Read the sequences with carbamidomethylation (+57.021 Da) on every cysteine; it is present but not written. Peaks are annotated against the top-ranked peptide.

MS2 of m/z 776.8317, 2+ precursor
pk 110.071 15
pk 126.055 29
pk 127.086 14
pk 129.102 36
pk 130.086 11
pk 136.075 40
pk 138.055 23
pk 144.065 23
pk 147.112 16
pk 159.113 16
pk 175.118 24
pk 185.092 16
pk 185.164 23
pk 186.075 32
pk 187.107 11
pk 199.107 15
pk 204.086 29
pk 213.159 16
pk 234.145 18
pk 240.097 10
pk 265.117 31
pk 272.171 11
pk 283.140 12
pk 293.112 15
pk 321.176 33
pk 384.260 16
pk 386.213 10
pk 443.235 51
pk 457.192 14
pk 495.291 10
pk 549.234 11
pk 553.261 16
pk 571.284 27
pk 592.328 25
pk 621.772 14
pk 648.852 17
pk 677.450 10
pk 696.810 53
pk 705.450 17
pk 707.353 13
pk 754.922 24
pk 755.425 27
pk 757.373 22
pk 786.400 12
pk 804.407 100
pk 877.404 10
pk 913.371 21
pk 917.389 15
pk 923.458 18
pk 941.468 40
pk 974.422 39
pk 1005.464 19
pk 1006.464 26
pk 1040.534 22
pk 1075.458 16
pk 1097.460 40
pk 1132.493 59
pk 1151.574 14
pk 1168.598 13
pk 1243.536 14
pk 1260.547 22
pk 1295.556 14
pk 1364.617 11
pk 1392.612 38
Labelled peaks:
175.12,y1 +R
386.21,y3 +PN
443.24,y4 +G
757.37,y6 +WQ
974.42,y8 +GC
1075.46,y9 +T
1132.49,y10 +G
1260.55,y11 +Q
293.11,b2 +YE
1243.54,y11-NH3
621.77,y11-H2O²⁺
265.12,a2
283.14,int QGP
136.08,imm Y
Suggested sequence: YEQGTGCWQGPNR
How sure: very strong, 99%
Formula: C65H93N21O22S
Monoisotopic mass: 1551.6525 Da
Precursor mass error: -2.3 ppm
Bonds covered: 8 of 12
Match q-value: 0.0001

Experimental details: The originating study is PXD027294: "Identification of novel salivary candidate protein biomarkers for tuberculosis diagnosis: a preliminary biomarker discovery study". Sampled organism(s): Homo sapiens. Sample details: material: saliva. The sample was digested using trypsin. The spectra come from Q Exactive, and fragmentation was by HCD.